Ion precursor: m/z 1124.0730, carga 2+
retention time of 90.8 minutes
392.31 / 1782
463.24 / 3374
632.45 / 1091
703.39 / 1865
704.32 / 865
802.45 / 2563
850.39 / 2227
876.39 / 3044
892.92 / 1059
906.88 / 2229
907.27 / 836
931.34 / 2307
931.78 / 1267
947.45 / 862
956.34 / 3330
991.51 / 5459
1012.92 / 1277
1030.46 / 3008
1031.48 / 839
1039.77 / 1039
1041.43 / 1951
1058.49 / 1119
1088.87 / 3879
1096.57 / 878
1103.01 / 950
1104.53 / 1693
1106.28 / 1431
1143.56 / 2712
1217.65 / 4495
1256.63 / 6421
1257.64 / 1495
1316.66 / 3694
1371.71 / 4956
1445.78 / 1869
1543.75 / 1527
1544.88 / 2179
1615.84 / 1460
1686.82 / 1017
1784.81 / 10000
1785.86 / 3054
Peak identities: 392.31 [b1], 463.24 [b2], 632.45 [y6], 703.39 [y7], 802.45 [y8], 876.39 [b7], 892.92 [y18²⁺], 931.34 [y9], 991.51 [b8], 1030.46 [y10], 1031.48 [y10 M+1], 1104.53 [b9], 1143.56 [y11], 1217.65 [b10], 1256.63 [y12], 1257.64 [y12 M+1], 1316.66 [b11], 1371.71 [y13], 1445.78 [b12], 1543.75 [y15], 1544.88 [b13], 1615.84 [b14], 1686.82 [b15], 1784.81 [y18], 1785.86 [y18 M+1]
Sequences that fit:
#1 [TMTpro]-SAPGSGDDLIVEVAAAAEDR	0.99
Chemical formula: C88[13C]7H156N24[15N]2O36 | Calculated mass: 2246.1351 Da | Error: -1.6 ppm | Share of listed intensity explained: 75% | Bond coverage: 12 of 19 | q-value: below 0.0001 | Protein match: NTP pyrophosphohydrolase (KY5_6195c, A0A291QID4) | Position in protein: 73-92

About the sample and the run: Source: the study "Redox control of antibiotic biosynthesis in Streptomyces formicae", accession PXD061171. The material is from Streptomyces formicae. Experimental condition: material: whole-cell biomass; medium: SFM agar; time: 5 days growth. Proteolysis was carried out with trypsin. The instrument was Orbitrap Eclipse, and the fragmentation method was CID. Expect fragment mass errors of up to 0.5 m/z.